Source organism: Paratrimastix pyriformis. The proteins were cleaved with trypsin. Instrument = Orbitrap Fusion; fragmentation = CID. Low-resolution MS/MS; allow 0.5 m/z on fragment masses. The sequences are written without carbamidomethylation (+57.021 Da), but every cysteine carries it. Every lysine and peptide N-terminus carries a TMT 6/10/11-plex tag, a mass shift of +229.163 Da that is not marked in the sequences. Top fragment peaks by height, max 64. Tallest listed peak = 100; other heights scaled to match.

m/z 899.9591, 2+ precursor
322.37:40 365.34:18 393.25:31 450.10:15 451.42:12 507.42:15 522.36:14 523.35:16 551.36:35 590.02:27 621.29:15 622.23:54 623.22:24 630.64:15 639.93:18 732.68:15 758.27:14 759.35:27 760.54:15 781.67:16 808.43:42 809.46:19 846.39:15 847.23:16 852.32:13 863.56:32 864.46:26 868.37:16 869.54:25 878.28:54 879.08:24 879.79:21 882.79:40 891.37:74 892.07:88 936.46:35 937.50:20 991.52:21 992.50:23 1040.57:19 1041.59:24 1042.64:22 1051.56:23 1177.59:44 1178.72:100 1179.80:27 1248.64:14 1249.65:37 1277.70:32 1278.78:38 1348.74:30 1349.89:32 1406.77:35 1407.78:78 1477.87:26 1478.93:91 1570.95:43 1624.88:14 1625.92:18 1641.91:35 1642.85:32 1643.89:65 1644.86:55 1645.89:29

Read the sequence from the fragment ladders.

Precursor at m/z 899.9591 and 2+, hence neutral mass 1797.904 Da.

From a start of water plus a proton (19.018), the y ions read from the C-terminal end:
y2 322.37: +303.35 = a gap consistent with F + R, or M(+15.99) + R
y3 451.42: +129.05 = E
y4 522.36: +70.94 = A
y5 621.29: +98.93 = V
y7 863.56: +242.27 = a gap consistent with E + L/I, or N + Q
y8 991.52: +127.96 = Q
y9 1177.59: +186.07 = W
y10 1248.64: +71.05 = A
y11 1349.89: +101.25 = T
y12 1406.77: +56.88 = G
Last y -> MH+ (whole peptide): 392.14 = Y with the terminal +229.16

Series: b; read from: N-terminus; start: a proton (1.007):
b1 393.25: +392.24 = Y with the terminal +229.16
b2 450.10: +56.85 = G
b3 551.36: +101.26 = T
b4 622.23: +70.87 = A
b5 808.43: +186.20 = W
b6 936.46: +128.03 = Q
b8 1178.72: +242.26 = a gap consistent with E + L/I, or N + Q
b9 1277.70: +98.98 = V
b10 1348.74: +71.04 = A
b11 1477.87: +129.13 = E
b12 1624.88: +147.01 = F
Last b ion to MH+ minus water: 156.02 = R

So far the sequence reads YGTAWQ<gap 242.26>VAEFR, with masses in place of the unread parts.

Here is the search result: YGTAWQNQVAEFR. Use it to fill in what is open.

NQ accounts for the 242.26 gap (calc. 242.102).
Calculated mass 1797.900 Da; observed 1797.904 Da.

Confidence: 99%
Labelled peaks:
1178.72  b8
891.37  precursor-H2O²⁺
622.23  b4
1177.59  y9
808.43  b5
322.37  y2
551.36  b3
1406.77  y12
936.46  b6
1277.70  b9
1349.89  y11
863.56  y7
393.25  b1
1348.74  b10
1179.80  b8+i
1477.87  b11
623.22  b4+i
991.52  y8
937.50  b6+i
809.46  b5+i
365.34  a1
523.35  a3
621.29  y5
450.10  b2
846.39  y7-NH3
522.36  y4
1248.64  y10
1624.88  b12
451.42  y3